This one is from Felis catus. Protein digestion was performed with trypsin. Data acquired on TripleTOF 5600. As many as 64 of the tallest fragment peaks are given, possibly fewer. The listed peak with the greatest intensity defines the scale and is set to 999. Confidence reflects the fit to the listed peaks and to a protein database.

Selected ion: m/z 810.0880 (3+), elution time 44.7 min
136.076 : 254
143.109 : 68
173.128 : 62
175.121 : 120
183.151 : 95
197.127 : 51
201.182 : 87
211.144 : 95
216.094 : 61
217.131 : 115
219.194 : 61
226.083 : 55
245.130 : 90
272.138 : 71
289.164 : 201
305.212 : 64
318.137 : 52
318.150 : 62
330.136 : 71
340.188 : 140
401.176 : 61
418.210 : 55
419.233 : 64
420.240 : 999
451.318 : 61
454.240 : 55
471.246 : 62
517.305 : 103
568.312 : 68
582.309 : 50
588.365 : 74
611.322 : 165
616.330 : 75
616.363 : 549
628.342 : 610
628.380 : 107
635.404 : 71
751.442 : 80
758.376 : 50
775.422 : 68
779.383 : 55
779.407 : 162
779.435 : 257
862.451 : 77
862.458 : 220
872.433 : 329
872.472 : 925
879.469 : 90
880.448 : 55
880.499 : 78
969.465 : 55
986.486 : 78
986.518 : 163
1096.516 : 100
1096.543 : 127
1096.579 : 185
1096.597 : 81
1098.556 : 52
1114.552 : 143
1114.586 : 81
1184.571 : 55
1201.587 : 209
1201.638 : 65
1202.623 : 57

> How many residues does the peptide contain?
Residue count: 18.

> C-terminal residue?
Residue: arginine (R).

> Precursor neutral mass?
2427.242 Da, calculated as (m/z − 1.00728) × 3.

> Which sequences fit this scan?
  (+304.21)-DPVYTFSISQNPFPIENR (99%)

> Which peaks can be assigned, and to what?
  175.121 y1+
  289.164 y2+
  418.210 y3+
  628.342 y5+
  775.422 y6+
  872.472 y7+
  986.518 y8+
  1114.552 y9+
  1201.587 y10+
  420.240 b1+
  517.305 b2+
  616.363 b3+
  779.435 b4+
  1114.586 b7+
  272.138 y2-NH3+
  401.176 y3-NH3+
  611.322 y5-NH3+
  758.376 y6-NH3+
  969.465 y8-NH3+
  1096.543 y9-H2O+
  1184.571 y10-NH3+
  862.458 b5-H2O+
  1096.579 b7-H2O+
  588.365 a3+
  751.442 a4+
  183.151 int PI-CO
  211.144 int PI
  245.130 int PF
  340.188 int PIE
  136.076 imm(Y)